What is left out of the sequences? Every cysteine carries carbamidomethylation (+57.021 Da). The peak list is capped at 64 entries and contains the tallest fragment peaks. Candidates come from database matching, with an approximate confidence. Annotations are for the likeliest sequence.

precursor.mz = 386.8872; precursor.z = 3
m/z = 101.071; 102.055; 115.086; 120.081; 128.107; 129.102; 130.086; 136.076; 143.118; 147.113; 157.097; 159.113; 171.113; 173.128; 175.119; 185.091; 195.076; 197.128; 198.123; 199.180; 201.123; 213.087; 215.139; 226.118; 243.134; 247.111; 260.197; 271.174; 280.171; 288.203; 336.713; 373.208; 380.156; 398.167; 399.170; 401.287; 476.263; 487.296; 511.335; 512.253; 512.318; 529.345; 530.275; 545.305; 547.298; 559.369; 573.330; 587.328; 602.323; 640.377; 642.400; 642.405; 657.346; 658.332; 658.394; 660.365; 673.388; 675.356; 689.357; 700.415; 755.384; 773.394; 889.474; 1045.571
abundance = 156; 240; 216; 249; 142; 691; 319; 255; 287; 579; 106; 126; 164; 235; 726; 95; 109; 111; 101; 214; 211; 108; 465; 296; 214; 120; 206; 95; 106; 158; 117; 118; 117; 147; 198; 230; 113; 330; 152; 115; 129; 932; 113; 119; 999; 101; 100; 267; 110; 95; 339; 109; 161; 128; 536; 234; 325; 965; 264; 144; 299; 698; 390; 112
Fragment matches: y(1) 175.12, y(4) 487.30, y(5) 602.32, y(6) 689.36, y(8) 889.47, y(10) 1045.57, b(2) 171.11, a(2) 143.12
ID: LGVSLSDPSKR
Confidence in the match: probable, 90%
Molecular formula: C49H87N15O17
Error: -0.6 ppm
Cleavages seen: 7 of 10

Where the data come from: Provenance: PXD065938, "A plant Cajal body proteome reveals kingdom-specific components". Organism of origin: Nicotiana benthamiana. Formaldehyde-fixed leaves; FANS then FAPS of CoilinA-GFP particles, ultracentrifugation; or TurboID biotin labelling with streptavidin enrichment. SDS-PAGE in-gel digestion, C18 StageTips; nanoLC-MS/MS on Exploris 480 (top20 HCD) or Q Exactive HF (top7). Sample details: material: leaf nuclear fractions and isolated Cajal bodies; extract: fluorescence-activated sorted nuclei and particles, crosslink reversed; method: label-free, Orbitrap Exploris 480, top20 HCD; pooled peak list. Cleavage enzyme: trypsin. Peaks come from MaxQuant's processed lists, in which most multiply charged fragments are given as 1+.